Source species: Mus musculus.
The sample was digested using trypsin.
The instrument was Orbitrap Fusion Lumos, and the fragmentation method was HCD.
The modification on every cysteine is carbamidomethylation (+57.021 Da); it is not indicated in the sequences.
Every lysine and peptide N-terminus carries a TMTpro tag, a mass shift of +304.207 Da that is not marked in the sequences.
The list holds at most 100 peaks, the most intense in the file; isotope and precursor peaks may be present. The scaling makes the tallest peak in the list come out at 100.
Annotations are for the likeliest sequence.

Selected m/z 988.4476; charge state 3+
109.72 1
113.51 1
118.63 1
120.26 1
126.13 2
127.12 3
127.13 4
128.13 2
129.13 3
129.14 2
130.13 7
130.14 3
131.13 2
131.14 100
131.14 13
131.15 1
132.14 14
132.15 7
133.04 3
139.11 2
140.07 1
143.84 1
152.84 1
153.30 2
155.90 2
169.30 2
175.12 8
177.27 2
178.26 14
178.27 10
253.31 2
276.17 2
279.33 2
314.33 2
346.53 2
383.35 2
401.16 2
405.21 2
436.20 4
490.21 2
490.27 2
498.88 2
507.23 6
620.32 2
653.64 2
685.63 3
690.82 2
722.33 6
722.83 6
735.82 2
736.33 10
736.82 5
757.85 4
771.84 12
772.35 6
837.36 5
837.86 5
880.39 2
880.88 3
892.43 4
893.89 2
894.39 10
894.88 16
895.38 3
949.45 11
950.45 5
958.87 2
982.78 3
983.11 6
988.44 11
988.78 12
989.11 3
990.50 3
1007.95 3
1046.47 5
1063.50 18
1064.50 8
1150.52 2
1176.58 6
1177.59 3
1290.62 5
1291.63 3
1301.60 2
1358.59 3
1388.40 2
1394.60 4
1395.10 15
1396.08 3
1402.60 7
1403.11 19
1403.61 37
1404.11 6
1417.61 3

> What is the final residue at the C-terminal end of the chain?
Arginine [R].

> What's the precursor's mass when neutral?
Neutral mass: 2962.321 Da; formula: (m/z − 1.00728) × 3.

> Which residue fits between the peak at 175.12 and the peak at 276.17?
The residue mass of threonine (T) is 101.05, which matches the gap of 101.05.

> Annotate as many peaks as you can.
126.13 [reporter], 127.12 [reporter], 127.13 [reporter], 128.13 [reporter], 129.13 [reporter], 129.14 [reporter], 130.13 [reporter], 130.14 [reporter], 131.13 [reporter], 131.14 [reporter], 131.14 [reporter], 131.15 [reporter], 132.14 [reporter], 132.15 [reporter], 133.04 [imm C(cam)], 175.12 [y1], 276.17 [y2], 436.20 [y3], 490.21 [y4-NH3], 507.23 [y4], 620.32 [y5], 736.33 [b10(2+)], 736.82 [b10(2+) iso1], 771.84 [b11(2+)], 772.35 [b11(2+) iso1], 837.36 [b12(2+)], 837.86 [b12(2+) iso1], 892.43 [y8], 894.39 [b13(2+)], 894.88 [b13(2+) iso1], 895.38 [b13(2+) iso2], 949.45 [y9], 950.45 [y9 iso1], 982.78 [precursor-NH3(3+)], 983.11 [precursor-NH3(3+) iso1], 990.50 [b6-NH3], 1007.95 [b15(2+)], 1046.47 [y10-NH3], 1063.50 [y10], 1064.50 [y10 iso1], 1150.52 [b7-NH3], 1176.58 [y11], 1177.59 [y11 iso1], 1290.62 [y12], 1291.63 [y12 iso1], 1395.10 [b23(2+)]

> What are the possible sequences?
- SCREGICGSCAMNINGGNTLACTR, firm

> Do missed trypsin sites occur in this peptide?
1 left uncut: after R3.

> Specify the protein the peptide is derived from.
Succinate dehydrogenase [ubiquinone] iron-sulfur subunit, mitochondrial (Sdhb, Q9CQA3), residues 94 to 117.

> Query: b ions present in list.
b10, b11, b12, b13, b15 and b23.

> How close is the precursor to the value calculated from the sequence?
The m/z calculates to 988.4493, so the error is -1.7 ppm.